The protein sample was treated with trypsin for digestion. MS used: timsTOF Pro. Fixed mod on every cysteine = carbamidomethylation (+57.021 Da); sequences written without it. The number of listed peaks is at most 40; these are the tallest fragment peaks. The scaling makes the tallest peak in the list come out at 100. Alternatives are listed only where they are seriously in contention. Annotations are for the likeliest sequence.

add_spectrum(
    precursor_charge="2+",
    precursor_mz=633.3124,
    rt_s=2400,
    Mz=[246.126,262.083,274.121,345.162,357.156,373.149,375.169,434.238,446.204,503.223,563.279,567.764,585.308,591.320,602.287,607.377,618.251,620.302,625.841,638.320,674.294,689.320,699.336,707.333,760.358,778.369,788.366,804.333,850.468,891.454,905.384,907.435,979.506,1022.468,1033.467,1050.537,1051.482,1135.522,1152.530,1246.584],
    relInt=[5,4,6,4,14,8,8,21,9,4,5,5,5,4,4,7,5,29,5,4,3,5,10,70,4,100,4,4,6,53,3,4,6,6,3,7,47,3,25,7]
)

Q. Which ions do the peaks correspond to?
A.
y7	778.369
y6	707.333
y8	891.454
y9	1051.482
y5	620.302
y10	1152.530
y3	434.238
b3-H2O	357.156
TCLA internal	446.204
b3	375.169
GEW internal	373.149
CL internal	274.121
CL-CO internal	246.126
y6-H2O	689.320
y10-H2O 2+	567.764
y4	563.279
y5-H2O	602.287
y7-H2O	760.358
TC internal	262.083
y6-H2O 2+	345.162
y9-H2O	1033.467

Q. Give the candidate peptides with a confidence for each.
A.
1) ITCLASGEWTK, probability 0.99
Probably co-isolated: TNAENEFVTIK (2+, m/z 633.32): y5 607.377, y7 850.468, y8 979.506, y9 1050.537